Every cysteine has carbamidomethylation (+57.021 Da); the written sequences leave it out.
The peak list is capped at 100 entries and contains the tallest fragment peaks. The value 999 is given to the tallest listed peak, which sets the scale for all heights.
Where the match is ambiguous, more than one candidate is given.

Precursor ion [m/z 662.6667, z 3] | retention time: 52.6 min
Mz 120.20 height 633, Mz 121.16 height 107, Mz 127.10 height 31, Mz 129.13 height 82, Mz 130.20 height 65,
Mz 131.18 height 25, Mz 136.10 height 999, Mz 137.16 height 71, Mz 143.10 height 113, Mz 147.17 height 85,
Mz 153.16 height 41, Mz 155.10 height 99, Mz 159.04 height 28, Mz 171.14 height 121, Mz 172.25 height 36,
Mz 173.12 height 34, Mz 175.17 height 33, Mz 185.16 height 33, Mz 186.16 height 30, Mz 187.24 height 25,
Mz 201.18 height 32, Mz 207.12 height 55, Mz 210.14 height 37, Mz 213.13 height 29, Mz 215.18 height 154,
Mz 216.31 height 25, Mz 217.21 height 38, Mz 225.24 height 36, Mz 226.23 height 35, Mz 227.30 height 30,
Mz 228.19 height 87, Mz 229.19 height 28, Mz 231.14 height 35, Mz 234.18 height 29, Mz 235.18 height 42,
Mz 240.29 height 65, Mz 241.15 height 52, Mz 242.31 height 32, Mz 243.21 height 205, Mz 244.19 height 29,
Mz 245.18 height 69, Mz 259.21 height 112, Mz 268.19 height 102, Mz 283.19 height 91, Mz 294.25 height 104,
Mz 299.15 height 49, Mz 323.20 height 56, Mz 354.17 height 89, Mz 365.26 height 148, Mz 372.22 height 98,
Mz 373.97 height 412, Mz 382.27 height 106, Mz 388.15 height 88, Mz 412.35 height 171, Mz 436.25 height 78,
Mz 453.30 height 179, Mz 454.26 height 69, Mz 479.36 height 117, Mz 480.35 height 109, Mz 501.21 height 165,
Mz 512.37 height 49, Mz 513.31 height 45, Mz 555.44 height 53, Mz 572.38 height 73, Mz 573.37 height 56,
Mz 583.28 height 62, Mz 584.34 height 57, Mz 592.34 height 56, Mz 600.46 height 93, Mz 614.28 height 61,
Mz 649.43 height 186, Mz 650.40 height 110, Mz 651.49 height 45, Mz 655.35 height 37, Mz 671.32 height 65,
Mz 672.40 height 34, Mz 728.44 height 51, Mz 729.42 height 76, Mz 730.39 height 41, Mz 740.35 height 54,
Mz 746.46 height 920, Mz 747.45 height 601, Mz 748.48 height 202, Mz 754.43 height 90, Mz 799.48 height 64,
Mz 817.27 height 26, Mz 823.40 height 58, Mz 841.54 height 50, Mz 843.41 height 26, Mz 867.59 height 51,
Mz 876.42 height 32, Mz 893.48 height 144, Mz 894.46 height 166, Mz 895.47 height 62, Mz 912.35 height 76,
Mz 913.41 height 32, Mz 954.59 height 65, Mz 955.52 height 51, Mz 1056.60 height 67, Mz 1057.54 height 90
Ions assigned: F immonium at 120.20, y1-18 at 129.13, Y immonium at 136.10, y1 at 147.17, a2 at 215.18, b2 at 243.21, y2 at 294.25, b3-18 at 354.17, y3 at 365.26, b3 at 372.22, y7(2+) at 373.97, y4 at 479.36, b4 at 501.21, y5 at 592.34, b5 at 614.28, y6 at 649.43, b6 at 671.32, b6 M+1 at 672.40, y7-18 at 728.44, y7-17 at 729.42, b7-18 at 740.35, y7 at 746.46, b14(2+) at 754.43, y8 at 893.48, y9 at 1056.60
Suggested sequence: IEEELGSTAYFPGLNAFK
Conf.: confident, 99%
Elemental formula: C92H136N20O29 | Share of listed intensity explained: 49% | Backbone bonds with an ion: 14 of 17 | Protein match: Enolase (eno, A0A1G5J9T9) | Measured neutral mass: 1984.978 Da | Residues whose order the peaks leave open: I1-E2, S7-A9

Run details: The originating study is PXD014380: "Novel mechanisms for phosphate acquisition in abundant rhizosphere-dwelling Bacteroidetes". The sample comes from Flavobacterium sp. 316. Sample details: strain: DSM2064 (UW101); treatment: phosphate replete; dose: 1.4 mM KH2PO4; medium: Minimal A medium with glucose. Proteolysis: trypsin. The spectra were recorded on Orbitrap Fusion ETD. MS2 resolution: low (0.5 m/z tolerance).